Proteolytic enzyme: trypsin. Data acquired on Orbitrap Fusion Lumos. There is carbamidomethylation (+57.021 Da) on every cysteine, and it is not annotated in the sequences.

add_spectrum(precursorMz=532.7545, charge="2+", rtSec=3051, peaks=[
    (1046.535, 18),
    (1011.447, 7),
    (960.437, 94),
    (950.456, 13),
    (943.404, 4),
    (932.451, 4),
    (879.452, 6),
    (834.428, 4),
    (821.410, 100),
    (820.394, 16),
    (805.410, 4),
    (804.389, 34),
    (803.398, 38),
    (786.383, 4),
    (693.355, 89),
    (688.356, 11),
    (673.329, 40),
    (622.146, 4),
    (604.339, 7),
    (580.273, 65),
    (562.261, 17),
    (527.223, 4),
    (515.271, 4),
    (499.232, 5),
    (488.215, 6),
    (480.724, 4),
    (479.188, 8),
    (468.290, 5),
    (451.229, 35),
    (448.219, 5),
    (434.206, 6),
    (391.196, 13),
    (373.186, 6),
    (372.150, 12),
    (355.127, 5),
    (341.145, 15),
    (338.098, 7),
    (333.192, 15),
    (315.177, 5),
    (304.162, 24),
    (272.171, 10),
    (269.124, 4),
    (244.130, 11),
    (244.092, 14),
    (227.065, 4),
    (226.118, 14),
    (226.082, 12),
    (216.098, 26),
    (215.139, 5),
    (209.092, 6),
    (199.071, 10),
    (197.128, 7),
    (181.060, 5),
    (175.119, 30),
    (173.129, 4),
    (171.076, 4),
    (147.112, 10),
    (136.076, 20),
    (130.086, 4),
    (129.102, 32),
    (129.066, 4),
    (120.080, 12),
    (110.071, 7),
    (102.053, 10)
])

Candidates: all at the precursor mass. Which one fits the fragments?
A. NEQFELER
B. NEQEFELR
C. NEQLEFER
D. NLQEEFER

Option C, NEQLEFER. Matched b and y ions by option: 7 for A, 6 for B, 9 for C and 5 for D.

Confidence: 0.99
Peak labels:
175.119	y1
304.162	y2
451.229	y3
580.273	y4
693.355	y5
821.410	y6
950.456	y7
244.092	b2
372.150	b3
434.206	y3-NH3
562.261	y4-H2O
803.398	y6-H2O
804.389	y6-NH3
932.451	y7-H2O
226.082	b2-H2O
227.065	b2-NH3
355.127	b3-NH3
216.098	a2
120.080	immonium F
Likely co-fragmented peptide: DKFPQDWK, charge 2, m/z 532.26; its peaks: y1 147.112, b2 244.130, y2 333.192, b3 391.196, y3 448.219, y5 673.329, y6 820.394